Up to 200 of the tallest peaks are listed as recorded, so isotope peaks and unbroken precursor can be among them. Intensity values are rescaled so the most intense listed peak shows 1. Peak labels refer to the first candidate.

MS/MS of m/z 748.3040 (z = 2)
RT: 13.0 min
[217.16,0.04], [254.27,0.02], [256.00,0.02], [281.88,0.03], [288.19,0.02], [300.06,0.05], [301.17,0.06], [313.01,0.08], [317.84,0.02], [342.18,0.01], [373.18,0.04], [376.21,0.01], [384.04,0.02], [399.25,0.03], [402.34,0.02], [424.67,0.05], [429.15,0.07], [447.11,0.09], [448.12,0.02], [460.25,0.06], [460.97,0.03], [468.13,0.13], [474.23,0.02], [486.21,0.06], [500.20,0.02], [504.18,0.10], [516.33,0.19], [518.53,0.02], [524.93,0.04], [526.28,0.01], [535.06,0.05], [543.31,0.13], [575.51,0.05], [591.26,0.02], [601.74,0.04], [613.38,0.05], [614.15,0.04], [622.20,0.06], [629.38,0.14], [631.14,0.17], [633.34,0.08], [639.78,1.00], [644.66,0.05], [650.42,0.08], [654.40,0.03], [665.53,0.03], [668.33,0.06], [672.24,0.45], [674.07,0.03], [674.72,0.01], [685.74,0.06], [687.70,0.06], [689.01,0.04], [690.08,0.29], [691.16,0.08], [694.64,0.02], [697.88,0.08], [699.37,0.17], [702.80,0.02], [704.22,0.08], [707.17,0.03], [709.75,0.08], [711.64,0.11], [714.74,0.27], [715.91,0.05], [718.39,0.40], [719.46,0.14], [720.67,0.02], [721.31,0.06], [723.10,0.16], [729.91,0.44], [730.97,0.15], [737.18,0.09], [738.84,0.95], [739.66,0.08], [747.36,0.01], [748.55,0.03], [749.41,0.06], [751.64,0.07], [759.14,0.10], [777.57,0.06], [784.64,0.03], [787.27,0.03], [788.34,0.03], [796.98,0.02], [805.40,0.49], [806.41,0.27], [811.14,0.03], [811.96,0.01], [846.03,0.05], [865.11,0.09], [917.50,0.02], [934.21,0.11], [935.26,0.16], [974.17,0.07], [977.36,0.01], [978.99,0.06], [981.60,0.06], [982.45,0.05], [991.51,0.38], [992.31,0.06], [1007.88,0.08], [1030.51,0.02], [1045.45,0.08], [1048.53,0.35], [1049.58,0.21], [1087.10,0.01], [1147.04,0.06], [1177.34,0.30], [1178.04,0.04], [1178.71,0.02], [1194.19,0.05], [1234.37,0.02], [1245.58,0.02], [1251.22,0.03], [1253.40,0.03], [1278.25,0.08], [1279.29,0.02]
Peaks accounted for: 217.16 b2+; 300.06 b3-H2O+; 301.17 y3+; 447.11 b4+; 448.12 b4+ 13C; 486.21 b5-H2O+; 504.18 b5+; 516.33 y5+; 543.31 b6-H2O+; 613.38 y6-H2O+; 639.78 y13++; 672.24 b7-H2O+; 718.39 y7+; 719.46 y7+ 13C; 738.84 p-H2O++; 788.34 y8-NH3+; 805.40 y8+; 806.41 y8+ 13C; 991.51 y10+; 992.31 y10+ 13C; 1030.51 y11-H2O+; 1048.53 y11+; 1049.58 y11+ 13C; 1177.34 y12+
Peptide: SETEGGESSDSQGPK via the M+1 peak
Posterior probability: 90%
Other possibilities: none
Modifications: none
Calculated monoisotopic mass: 1493.6118 Da
Matched intensity: 50%
Cleavages seen: 8 of 14
From protein: ATP-dependent RNA helicase DDX4 (Ddx4, Q61496)
Location: 202-216
Protein's organism: Mus musculus
Order taken from the database: S1-E2, G6-E7, S9-D10, S11-Q12, G13-K15

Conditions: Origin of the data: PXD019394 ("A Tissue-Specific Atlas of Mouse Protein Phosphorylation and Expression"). The sample analysed here came from Mus musculus. The proteins had been digested by trypsin. How were the spectra acquired? On LTQ Orbitrap, using CID. Fragment m/z values are accurate only to about 0.5.